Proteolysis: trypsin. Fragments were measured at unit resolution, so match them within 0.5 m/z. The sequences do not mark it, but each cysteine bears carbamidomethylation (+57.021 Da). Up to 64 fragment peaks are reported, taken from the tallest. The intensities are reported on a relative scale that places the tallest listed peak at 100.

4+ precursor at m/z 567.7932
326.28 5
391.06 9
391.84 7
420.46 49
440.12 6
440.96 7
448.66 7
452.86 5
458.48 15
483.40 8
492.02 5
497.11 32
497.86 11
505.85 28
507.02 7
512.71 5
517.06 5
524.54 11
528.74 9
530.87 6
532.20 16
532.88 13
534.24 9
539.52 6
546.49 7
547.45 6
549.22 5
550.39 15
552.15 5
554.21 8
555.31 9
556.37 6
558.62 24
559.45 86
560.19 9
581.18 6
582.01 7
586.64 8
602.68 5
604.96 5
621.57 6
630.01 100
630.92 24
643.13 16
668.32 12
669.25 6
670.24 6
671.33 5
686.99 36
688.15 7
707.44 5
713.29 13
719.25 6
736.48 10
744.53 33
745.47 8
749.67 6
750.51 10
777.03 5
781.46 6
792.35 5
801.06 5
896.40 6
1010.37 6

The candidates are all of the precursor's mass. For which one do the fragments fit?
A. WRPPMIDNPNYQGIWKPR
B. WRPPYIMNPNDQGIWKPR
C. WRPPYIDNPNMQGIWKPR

A; WRPPMIDNPNYQGIWKPR.

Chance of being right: 0.99
Fragment ions: y8^2 at 524.54, y10^2 at 630.01, y10^3 at 420.46, y11^2 at 686.99, y11^3 at 458.48, y12^2 at 744.53, y13^2 at 801.06, b3 at 440.12, b5 at 668.32, b6 at 781.46, b7 at 896.40, b8 at 1010.37, b8^2 at 505.85, b9^2 at 554.21, b5 iso1 at 669.25